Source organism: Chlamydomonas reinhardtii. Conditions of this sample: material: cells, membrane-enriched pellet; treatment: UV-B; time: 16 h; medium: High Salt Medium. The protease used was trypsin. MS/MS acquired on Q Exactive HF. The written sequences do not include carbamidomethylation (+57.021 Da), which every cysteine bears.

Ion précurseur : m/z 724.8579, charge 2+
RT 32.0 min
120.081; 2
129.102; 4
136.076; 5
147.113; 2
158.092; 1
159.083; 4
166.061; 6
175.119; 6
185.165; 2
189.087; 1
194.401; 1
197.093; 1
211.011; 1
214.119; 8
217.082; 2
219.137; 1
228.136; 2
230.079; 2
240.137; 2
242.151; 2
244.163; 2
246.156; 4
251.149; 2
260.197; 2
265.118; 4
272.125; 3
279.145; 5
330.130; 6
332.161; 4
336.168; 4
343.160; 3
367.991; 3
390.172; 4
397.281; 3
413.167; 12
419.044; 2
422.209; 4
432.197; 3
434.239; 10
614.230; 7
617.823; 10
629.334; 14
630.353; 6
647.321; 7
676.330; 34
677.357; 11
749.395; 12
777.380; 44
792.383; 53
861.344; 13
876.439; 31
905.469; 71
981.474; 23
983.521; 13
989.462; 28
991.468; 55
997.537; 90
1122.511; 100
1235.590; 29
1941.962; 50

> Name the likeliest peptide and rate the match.
- GGVIMDVTTAEEAR, 99%

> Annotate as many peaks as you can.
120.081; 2 ?
129.102; 4 ?
136.076; 5 ?
147.113; 2 ?
158.092; 1 y1-NH3
159.083; 4 ?
166.061; 6 ?
175.119; 6 y1
185.165; 2 ?
189.087; 1 ?
194.401; 1 ?
197.093; 1 ?
211.011; 1 ?
214.119; 8 b3
217.082; 2 ?
219.137; 1 ?
228.136; 2 ?
230.079; 2 ?
240.137; 2 ?
242.151; 2 ?
244.163; 2 ?
246.156; 4 y2
251.149; 2 ?
260.197; 2 ?
265.118; 4 ?
272.125; 3 ?
279.145; 5 ?
330.130; 6 internal AEE
332.161; 4 ?
336.168; 4 ?
343.160; 3 ?
367.991; 3 ?
390.172; 4 ?
397.281; 3 ?
413.167; 12 ?
419.044; 2 ?
422.209; 4 ?
432.197; 3 ?
434.239; 10 ?
614.230; 7 ?
617.823; 10 ?
629.334; 14 ?
630.353; 6 ?
647.321; 7 ?
676.330; 34 y6
677.357; 11 ?
749.395; 12 ?
777.380; 44 y7
792.383; 53 ?
861.344; 13 ?
876.439; 31 y8
905.469; 71 ?
981.474; 23 ?
983.521; 13 ?
989.462; 28 ?
991.468; 55 y9
997.537; 90 ?
1122.511; 100 y10
1235.590; 29 y11
1941.962; 50 ?

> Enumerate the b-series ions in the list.
b3.

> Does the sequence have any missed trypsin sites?
No site was missed.

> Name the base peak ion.
m/z 1122.511, ion y10, the last 10 residues (MDVTTAEEAR), charge 1+.

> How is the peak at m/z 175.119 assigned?
The ion at m/z 175.119 is y1, corresponding to the last residue (R), charge 1+.